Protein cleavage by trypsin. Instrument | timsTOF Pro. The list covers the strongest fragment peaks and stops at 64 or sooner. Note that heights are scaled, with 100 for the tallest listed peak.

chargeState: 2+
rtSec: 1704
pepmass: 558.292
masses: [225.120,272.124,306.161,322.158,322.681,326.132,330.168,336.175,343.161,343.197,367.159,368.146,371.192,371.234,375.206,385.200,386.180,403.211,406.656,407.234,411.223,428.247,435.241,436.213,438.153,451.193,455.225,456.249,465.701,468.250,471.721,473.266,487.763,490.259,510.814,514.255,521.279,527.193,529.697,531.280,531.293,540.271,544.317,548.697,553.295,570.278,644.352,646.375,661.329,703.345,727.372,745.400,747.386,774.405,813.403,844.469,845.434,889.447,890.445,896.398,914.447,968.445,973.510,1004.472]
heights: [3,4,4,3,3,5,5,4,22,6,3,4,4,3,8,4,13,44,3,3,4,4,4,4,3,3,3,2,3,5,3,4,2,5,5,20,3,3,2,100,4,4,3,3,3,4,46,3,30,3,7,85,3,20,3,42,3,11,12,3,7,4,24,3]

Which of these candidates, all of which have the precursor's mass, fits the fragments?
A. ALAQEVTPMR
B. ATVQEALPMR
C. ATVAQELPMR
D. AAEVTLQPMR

D - AAEVTLQPMR.

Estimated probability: 90%
Peak identities:
mz,ion
272.124,b3
306.161,y2
322.681,y5^2
343.197,a4
371.192,b4
385.200,y3-H2O
386.180,y3-NH3
403.211,y3
644.352,y5
745.400,y6
844.469,y7
973.510,y8